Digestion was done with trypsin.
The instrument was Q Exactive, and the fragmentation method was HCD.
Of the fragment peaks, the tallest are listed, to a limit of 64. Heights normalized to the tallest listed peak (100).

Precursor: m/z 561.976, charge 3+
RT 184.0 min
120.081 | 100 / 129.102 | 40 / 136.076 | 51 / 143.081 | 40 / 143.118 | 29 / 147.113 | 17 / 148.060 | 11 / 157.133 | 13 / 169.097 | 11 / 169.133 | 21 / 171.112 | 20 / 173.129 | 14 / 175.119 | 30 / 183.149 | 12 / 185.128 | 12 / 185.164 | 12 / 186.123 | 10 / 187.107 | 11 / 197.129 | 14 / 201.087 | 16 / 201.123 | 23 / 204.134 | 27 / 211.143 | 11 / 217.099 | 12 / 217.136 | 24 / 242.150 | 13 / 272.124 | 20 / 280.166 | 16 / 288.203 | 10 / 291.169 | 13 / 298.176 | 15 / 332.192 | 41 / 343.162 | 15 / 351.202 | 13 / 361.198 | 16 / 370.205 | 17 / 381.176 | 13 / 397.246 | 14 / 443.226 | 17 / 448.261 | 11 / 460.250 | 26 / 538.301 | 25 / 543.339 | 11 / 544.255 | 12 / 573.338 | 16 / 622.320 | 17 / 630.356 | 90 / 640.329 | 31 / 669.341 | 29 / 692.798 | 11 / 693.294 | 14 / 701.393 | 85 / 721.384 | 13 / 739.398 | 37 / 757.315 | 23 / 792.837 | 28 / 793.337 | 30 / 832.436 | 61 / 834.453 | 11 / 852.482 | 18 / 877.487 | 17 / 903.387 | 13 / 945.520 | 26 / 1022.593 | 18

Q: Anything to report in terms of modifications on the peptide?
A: No modification to report.

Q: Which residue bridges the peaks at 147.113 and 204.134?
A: The gap is 57.021, which matches glycine (G), residue mass 57.021.

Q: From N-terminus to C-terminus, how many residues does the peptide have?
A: Number of residues: 18.

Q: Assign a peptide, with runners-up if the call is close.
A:
  AAEAPTVVLMAGLQGAGK (prob. 99%)

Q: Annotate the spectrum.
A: y1-H2O 129.102, b2 143.081, GL-CO internal 143.118, y1 147.113, AP internal 169.097, GL internal 171.112, TV-CO internal 173.129, y2-H2O 186.123, y2-NH3 187.107, AE internal 201.087, TV internal 201.123, y2 204.134, LQ internal 242.150, b3 272.124, PTV-H2O internal 280.166, PTV internal 298.176, y4 332.192, b4 343.162, y8²⁺ 351.202, AGLQ internal 370.205, PTVV internal 397.246, y5-NH3 443.226, y5 460.250, y6 573.338, b7-H2O 622.320, y7 630.356, b7 640.329, y8 701.393, b8-H2O 721.384, b8 739.398, y9 832.436, b9 852.482, y10 945.520

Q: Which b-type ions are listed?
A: b2, b3, b4, b7, b8 and b9.

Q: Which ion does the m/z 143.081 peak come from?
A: Ion: b2. m/z: 143.081. Corresponds to the first 2 residues (AA), charge 1+.

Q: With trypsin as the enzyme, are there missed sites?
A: Missed sites: 0.

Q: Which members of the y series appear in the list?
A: y1, y2, y4, y5, y6, y7, y8, y9 and y10.